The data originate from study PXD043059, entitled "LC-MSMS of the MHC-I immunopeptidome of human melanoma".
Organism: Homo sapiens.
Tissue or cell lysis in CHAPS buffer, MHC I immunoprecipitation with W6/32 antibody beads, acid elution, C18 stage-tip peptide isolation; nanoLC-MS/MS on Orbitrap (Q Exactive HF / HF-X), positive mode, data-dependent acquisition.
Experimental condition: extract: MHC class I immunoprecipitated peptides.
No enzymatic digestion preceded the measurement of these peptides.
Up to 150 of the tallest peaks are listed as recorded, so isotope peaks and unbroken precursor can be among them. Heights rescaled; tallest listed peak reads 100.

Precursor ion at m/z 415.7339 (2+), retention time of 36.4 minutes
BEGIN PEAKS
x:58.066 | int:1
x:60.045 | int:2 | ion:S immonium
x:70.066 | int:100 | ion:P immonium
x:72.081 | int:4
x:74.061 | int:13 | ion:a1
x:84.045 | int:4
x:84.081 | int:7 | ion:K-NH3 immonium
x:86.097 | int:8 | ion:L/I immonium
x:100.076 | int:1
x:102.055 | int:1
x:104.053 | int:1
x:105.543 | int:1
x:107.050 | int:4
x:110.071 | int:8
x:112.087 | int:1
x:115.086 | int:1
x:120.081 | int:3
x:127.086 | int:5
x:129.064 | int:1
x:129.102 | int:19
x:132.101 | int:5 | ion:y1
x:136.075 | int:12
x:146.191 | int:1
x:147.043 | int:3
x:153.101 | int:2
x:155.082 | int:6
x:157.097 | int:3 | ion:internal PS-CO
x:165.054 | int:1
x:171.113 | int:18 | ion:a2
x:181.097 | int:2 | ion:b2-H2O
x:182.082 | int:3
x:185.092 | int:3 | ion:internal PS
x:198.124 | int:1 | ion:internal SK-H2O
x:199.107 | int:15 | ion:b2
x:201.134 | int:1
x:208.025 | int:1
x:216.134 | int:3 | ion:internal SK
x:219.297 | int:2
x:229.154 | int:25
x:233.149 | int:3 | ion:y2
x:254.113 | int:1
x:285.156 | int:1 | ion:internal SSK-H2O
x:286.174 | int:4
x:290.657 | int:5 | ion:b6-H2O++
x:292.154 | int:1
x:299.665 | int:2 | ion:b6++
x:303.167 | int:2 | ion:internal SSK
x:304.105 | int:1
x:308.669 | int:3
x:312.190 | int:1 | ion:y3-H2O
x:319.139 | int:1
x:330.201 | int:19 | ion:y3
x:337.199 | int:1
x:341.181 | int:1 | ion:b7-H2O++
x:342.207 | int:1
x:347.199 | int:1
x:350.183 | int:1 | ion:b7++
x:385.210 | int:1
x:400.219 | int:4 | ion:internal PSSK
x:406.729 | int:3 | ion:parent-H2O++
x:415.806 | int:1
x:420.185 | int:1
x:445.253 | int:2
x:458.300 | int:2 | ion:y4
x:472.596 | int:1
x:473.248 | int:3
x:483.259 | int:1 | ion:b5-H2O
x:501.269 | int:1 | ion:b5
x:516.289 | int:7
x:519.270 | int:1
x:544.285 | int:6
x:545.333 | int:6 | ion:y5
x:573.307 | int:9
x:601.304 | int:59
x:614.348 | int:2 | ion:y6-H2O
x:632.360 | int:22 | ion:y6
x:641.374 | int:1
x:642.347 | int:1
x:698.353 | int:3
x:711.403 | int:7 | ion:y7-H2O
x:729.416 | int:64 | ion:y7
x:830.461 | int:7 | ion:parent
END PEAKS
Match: TPSSKPTL
Confidence: 0.99
Not ruled out: none in contention
Modified residues: none; Calculated mass: 829.4545 Da; Mass error: -1.5 ppm; Bonds covered: 7 of 7; From protein: Microtubule-associated protein 4 (MAP4, P27816); Location: 76-83; Organism: Homo sapiens; Order taken from the database: none